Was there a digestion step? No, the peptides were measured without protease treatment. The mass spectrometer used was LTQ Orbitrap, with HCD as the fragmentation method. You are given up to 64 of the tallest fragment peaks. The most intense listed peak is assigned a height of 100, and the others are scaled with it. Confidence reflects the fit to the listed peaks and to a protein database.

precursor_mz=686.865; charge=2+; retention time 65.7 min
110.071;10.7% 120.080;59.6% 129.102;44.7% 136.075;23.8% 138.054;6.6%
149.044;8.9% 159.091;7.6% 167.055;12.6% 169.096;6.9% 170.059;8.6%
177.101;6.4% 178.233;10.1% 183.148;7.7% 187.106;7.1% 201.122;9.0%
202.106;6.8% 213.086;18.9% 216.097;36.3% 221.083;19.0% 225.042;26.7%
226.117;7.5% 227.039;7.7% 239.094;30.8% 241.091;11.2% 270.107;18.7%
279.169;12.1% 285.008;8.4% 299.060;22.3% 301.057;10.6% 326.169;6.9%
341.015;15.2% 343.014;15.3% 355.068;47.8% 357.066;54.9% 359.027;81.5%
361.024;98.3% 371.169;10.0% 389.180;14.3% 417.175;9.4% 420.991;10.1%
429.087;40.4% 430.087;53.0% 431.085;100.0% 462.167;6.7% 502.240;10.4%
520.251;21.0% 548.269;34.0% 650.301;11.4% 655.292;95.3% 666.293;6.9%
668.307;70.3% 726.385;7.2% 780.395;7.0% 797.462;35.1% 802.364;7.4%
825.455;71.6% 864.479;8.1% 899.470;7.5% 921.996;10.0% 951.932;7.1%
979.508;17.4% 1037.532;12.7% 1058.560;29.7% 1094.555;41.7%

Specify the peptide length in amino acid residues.
Number of residues: 13.

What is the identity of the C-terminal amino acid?
L/I = leucine or isoleucine.

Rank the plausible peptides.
{"TNVPRASVPDGFL": 0.99}

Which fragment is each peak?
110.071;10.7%[none] 120.080;59.6%[imm(F)] 129.102;44.7%[none] 136.075;23.8%[none] 138.054;6.6%[none]
149.044;8.9%[none] 159.091;7.6%[none] 167.055;12.6%[none] 169.096;6.9%[none] 170.059;8.6%[none]
177.101;6.4%[none] 178.233;10.1%[none] 183.148;7.7%[none] 187.106;7.1%[none] 201.122;9.0%[none]
202.106;6.8%[none] 213.086;18.9%[none] 216.097;36.3%[b2+] 221.083;19.0%[none] 225.042;26.7%[none]
226.117;7.5%[none] 227.039;7.7%[none] 239.094;30.8%[none] 241.091;11.2%[none] 270.107;18.7%[none]
279.169;12.1%[y2+] 285.008;8.4%[none] 299.060;22.3%[none] 301.057;10.6%[none] 326.169;6.9%[none]
341.015;15.2%[none] 343.014;15.3%[none] 355.068;47.8%[none] 357.066;54.9%[none] 359.027;81.5%[none]
361.024;98.3%[none] 371.169;10.0%[none] 389.180;14.3%[none] 417.175;9.4%[none] 420.991;10.1%[none]
429.087;40.4%[none] 430.087;53.0%[none] 431.085;100.0%[none] 462.167;6.7%[none] 502.240;10.4%[none]
520.251;21.0%[none] 548.269;34.0%[y5+] 650.301;11.4%[none] 655.292;95.3%[none] 666.293;6.9%[none]
668.307;70.3%[none] 726.385;7.2%[b7+] 780.395;7.0%[none] 797.462;35.1%[a8+] 802.364;7.4%[none]
825.455;71.6%[b8+] 864.479;8.1%[none] 899.470;7.5%[none] 921.996;10.0%[none] 951.932;7.1%[none]
979.508;17.4%[none] 1037.532;12.7%[b10+] 1058.560;29.7%[y10+] 1094.555;41.7%[b11+]